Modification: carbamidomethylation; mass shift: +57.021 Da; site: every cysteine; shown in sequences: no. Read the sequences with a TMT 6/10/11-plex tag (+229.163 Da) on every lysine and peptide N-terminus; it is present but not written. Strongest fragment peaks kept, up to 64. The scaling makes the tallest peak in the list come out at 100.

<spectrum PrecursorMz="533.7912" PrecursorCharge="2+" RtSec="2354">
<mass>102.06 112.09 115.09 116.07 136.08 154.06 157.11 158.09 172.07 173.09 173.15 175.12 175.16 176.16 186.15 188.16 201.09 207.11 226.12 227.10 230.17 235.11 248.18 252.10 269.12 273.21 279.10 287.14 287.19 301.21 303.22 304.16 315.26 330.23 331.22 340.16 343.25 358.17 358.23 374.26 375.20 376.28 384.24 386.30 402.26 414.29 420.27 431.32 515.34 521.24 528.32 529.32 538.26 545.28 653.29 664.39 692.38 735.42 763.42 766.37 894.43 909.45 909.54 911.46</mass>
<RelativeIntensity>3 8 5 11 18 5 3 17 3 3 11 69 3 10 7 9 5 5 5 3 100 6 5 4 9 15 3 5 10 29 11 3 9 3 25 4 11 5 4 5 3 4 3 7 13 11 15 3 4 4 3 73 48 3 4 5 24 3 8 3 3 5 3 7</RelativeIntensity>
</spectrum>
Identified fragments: 175.12: y1; 304.16: y2; 375.20: y3; 538.26: y4; 653.29: y5; 766.37: y6; 301.21: b1; 414.29: b2; 529.32: b3; 692.38: b4; 763.42: b5; 157.11: y1-H2O; 158.09: y1-NH3; 287.14: y2-NH3; 358.17: y3-NH3; 521.24: y4-NH3; 273.21: a1; 386.30: a2; 664.39: a4; 735.42: a5; 173.09: internal AE-CO; 201.09: internal AE; 207.11: internal YA-CO; 235.11: internal YA; 279.10: internal DY; 102.06: E immonium; 112.09: R-NH3 immonium; 136.08: Y immonium; 230.17: cleaved tag
Hits:
1. AIDYAER (confidence 99%)
PTMs: only the fixed ones
Bond coverage: 6 of 6
Order taken from the database: none

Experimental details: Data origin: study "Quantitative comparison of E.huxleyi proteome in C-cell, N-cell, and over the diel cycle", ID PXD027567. The sample under study is from Emiliania huxleyi. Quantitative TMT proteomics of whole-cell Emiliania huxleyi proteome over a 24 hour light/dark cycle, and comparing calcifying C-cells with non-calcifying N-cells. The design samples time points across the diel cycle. Enzymatic digestion was performed using trypsin. Fragmentation was carried out by HCD, with Q Exactive HF as the instrument.